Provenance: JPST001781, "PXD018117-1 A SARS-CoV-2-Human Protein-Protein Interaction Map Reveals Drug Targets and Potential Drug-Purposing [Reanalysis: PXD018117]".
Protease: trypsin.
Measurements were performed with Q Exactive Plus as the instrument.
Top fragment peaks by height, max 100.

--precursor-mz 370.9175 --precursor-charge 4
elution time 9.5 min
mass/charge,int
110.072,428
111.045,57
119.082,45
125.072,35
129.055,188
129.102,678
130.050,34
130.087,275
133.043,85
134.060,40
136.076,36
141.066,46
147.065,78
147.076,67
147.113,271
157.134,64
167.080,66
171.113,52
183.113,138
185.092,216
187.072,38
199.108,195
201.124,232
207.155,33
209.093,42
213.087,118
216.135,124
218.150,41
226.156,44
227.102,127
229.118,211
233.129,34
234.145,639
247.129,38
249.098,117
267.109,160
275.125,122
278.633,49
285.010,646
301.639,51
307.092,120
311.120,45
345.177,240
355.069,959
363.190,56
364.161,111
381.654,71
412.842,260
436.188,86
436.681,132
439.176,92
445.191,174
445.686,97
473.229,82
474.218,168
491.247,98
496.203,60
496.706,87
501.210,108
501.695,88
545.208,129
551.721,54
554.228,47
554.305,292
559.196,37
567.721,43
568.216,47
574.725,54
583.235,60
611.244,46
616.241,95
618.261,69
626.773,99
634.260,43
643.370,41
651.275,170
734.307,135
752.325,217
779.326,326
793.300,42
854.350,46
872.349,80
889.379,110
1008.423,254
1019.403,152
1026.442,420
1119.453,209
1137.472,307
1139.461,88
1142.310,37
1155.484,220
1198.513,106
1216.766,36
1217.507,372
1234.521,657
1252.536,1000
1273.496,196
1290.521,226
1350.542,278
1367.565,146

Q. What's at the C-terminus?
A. K (lysine).

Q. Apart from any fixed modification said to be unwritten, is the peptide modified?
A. Yes. On the peptide: carbamidomethylation on C8.

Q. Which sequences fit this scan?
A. IDPEHHTC(+57.02)QESK (secure, 99%)

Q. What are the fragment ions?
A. 1252.536 (y10) | 129.102 (y1-H2O) | 1234.521 (y10-H2O) | 234.145 (y2) | 110.072 (imm H) | 1026.442 (y8) | 1137.472 (y9-H2O) | 1350.542 (y11-NH3) | 130.087 (y1-NH3) | 147.113 (y1) | 1008.423 (y8-H2O) | 345.177 (y3-H2O) | 201.124 (a2) | 1155.484 (y9) | 752.325 (y6) | 185.092 (int(DP-CO)) | 229.118 (b2) | 199.108 (int(PE-CO)) | 445.191 (y7^2) | 651.275 (y5) | 474.218 (y4-NH3) | 267.109 (int(EH)) | 1367.565 (y11) | 734.307 (y6-H2O) | 436.681 (y7-NH3^2) | 227.102 (int(PE)) | 216.135 (y2-H2O) | 275.125 (int(HH)) | 213.087 (int(DP)) | 249.098 (int(EH-H2O)) | 364.161 (int(PEH)) | 889.379 (y7) | 626.773 (y10^2) | 491.247 (y4) | 436.188 (y7-H2O^2) | 133.043 (imm C(cam)) | 872.349 (y7-NH3) | 618.261 (y10-NH3^2) | 363.190 (y3) | 209.093 (int(PE-H2O)) | 247.129 (int(HH-CO))

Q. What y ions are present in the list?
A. y1, y2, y3, y4, y5, y6, y7, y8, y9, y10 and y11.

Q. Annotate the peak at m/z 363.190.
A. m/z 363.190 is labelled y3, which refers to the last 3 residues (ESK), charge 1+.